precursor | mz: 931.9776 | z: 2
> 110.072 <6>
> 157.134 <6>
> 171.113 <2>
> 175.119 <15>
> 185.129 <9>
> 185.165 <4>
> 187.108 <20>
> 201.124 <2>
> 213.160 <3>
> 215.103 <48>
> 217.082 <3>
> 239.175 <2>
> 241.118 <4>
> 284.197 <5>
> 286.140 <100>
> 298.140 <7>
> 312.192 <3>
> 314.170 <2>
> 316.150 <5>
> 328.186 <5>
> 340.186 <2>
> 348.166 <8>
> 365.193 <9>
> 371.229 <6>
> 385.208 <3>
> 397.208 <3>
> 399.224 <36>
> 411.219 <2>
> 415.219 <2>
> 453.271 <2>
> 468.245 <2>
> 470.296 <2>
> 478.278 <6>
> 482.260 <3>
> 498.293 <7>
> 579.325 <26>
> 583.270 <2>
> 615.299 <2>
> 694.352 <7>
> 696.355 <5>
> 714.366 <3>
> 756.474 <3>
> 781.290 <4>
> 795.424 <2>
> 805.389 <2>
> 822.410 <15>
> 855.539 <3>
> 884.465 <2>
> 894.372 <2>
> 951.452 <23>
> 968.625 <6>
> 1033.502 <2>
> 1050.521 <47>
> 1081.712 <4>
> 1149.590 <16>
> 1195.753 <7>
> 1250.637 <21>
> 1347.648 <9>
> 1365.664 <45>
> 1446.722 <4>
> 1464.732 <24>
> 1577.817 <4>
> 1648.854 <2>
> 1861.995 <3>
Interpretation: DVALVDTVVEQDTLW[Trp->Kynurenin]R
Certainty: highly likely
Theoretical neutral mass: 1861.9422 Da; Explained intensity: 89%; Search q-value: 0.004; Precursor neutral mass: 1861.941 Da; Residues the ladder does not order: D1-V2
Annotated peaks:
- int(AL-CO), 157.134
- int(VA), 171.113
- y1+, 175.119
- int(AL), 185.129
- int(LV-CO), 185.165
- a2+, 187.108
- int(TV), 201.124
- int(LV), 213.160
- b2+, 215.103
- int(DT), 217.082
- int(VAL), 284.197
- b3+, 286.140
- int(VDT-H2O), 298.140
- int(VDT), 316.150
- int(LVD), 328.186
- y2-NH3+, 348.166
- y2+, 365.193
- a4+, 371.229
- b4+, 399.224
- int(VDTV), 415.219
- a5+, 470.296
- y3+, 478.278
- b5+, 498.293
- y4+, 579.325
- y5+, 694.352
- b7-H2O+, 696.355
- b7+, 714.366
- b8-H2O+, 795.424
- y6-NH3+, 805.389
- y6+, 822.410
- y7+, 951.452
- y8-NH3+, 1033.502
- y8+, 1050.521
- y9+, 1149.590
- y10+, 1250.637
- y11-H2O+, 1347.648
- y11+, 1365.664
- y12-H2O+, 1446.722
- y12+, 1464.732
- y13+, 1577.817
- y14+, 1648.854

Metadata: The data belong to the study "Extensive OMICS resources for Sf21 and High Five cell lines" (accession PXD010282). Organisms in this study: Spodoptera frugiperda and Trichoplusia ni. Conditions of this sample: strain: Sf21; material: cells; extract: tryptic peptides, high pH reversed-phase prefractionated; method: MaxQuant Andromeda peak list, HCD FTMS. The proteins were cleaved with trypsin. Fragment m/z values are singly charged equivalents where a charge could be assigned, and as recorded otherwise.